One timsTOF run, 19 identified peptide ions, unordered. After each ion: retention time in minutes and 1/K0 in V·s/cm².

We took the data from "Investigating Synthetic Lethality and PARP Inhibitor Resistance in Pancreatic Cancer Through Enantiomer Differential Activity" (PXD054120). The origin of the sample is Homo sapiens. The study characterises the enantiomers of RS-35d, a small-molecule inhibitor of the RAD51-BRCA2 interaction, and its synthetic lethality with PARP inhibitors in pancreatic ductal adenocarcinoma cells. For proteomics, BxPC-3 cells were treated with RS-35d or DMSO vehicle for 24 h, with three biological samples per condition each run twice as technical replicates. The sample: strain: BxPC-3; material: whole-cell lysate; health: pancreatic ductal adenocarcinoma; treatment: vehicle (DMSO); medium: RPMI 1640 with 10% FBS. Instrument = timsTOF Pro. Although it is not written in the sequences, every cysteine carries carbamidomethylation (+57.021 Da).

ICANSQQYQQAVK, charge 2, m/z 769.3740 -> 1/K0 0.987, RT 18.1 min
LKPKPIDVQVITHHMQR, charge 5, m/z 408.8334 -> 1/K0 0.734, RT 22.7 min
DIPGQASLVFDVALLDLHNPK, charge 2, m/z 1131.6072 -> 1/K0 1.352, RT 55.1 min
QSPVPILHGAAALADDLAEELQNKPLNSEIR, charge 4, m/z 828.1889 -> 1/K0 0.982, RT 53.5 min
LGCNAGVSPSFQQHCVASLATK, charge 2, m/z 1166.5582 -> 1/K0 1.201, RT 28.2 min
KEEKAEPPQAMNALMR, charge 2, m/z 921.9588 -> 1/K0 1.080, RT 22.9 min
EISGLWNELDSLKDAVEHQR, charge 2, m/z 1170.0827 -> 1/K0 1.250, RT 48.2 min
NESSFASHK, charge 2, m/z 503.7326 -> 1/K0 0.801, RT 10.3 min
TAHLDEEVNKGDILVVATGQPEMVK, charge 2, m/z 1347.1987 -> 1/K0 1.288, RT 34.8 min
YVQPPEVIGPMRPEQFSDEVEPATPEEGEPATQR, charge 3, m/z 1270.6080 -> 1/K0 1.068, RT 39.1 min
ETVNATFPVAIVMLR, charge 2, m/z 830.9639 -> 1/K0 1.044, RT 51.5 min
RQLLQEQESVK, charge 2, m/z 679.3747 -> 1/K0 0.927, RT 16.4 min
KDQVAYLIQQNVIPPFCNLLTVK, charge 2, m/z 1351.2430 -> 1/K0 1.369, RT 53.1 min
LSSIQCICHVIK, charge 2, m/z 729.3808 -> 1/K0 1.001, RT 28.5 min
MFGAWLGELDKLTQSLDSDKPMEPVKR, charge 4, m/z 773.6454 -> 1/K0 0.929, RT 51.5 min
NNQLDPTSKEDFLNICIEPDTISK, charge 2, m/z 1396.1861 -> 1/K0 1.309, RT 42.6 min
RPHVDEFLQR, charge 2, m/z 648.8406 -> 1/K0 0.914, RT 19.2 min
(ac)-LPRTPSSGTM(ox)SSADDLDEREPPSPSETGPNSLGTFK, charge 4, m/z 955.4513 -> 1/K0 1.025, RT 28.5 min
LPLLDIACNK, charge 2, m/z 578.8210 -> 1/K0 0.882, RT 37.4 min